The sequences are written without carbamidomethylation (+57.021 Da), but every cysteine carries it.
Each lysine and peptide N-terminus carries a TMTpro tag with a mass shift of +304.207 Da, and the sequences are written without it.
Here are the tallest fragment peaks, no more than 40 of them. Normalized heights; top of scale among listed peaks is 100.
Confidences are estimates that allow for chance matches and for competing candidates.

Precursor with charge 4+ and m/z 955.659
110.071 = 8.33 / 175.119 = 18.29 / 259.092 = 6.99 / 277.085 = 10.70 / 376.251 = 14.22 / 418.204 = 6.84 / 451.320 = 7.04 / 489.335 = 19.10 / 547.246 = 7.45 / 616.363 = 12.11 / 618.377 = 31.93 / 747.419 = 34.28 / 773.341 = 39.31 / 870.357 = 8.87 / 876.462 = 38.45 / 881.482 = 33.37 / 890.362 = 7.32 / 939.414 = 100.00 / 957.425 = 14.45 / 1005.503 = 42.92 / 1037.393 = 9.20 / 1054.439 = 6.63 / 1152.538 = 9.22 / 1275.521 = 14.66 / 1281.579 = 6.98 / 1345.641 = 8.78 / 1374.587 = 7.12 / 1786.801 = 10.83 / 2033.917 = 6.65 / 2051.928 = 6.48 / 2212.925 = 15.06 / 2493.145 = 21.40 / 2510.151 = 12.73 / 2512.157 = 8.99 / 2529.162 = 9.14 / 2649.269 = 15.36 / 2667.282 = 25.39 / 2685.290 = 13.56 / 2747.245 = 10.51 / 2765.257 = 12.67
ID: ALEEEEM[Oxidation]EQVGQAEHLEEEHDPS[Phospho]PEEQDR
Conf.: 99%
Chemical formula: C147[13C]7H237N40[15N]2O67PS
Calculated monoisotopic mass: 3818.6063 Da
Matched intensity: 61%
Bonds covered: 13 of 28
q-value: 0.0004
Observed mass: 3818.607 Da
Order taken from the database: Q9-D21, P22-S23, P24-E25, Q27-D28
Peak annotations:
175.12,y1
418.20,y3
547.25,y4
773.34,y6
1037.39,y8
376.25,b1
489.34,b2
618.38,b3
747.42,b4
876.46,b5
1005.50,b6
1152.54,b7
1281.58,b8
939.41,y8-H3PO4
1054.44,y9-H3PO4
1345.64,b9-CH4SO
259.09,internal-EE
277.09,internal-EM[Oxidation]
110.07,immonium H

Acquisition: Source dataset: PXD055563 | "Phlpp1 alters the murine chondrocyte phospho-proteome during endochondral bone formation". The sample is from Mus musculus. The sample: material: chondrocytes; extract: phosphopeptide enriched (Fe-NTA); fraction: 07. Protein digestion was performed with trypsin. Spectrometer: Orbitrap Fusion Lumos.